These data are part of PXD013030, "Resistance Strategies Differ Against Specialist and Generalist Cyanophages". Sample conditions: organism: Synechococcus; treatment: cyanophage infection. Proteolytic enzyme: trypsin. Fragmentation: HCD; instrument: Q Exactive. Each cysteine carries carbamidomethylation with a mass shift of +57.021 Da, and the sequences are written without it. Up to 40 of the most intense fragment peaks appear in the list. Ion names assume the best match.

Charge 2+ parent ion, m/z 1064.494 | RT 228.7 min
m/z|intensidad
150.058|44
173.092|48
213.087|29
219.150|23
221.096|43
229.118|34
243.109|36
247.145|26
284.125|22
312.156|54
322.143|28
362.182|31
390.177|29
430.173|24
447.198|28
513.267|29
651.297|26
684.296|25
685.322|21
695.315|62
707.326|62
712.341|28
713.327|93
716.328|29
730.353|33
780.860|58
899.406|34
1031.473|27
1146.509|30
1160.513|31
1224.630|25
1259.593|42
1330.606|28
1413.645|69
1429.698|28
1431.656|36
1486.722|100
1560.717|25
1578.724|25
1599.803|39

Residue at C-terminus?
Residue: methionine (M).

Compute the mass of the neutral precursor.
The value is 2126.973 Da, the product of (m/z − 1.00728) and 2.

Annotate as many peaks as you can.
y1+ +M: 150.058
y2+ +A: 221.096
y3+ +T: 322.143
b3+ +AGN: 243.109
b4+ +F: 390.177
b5+ +G: 447.198
b8+ +PSV: 730.353
b13+: 1330.606
b14+ +T: 1431.656
b15+ +F: 1578.724
b5-NH3+: 430.173
b8-H2O+: 712.341
b8-NH3+: 713.327
b9-NH3+: 899.406
b14-H2O+: 1413.645
b15-H2O+: 1560.717
a4+: 362.182
int TA: 173.092
int FV-CO: 219.150
int VE: 229.118
int FV: 247.145

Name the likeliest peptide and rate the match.
1. AGNFGPSVWDEGLTFVETAM: 0.99

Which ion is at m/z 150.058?
The peak at m/z 150.058 belongs to y1+, i.e. the last residue (M), charge 1+.

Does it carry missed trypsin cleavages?
None present.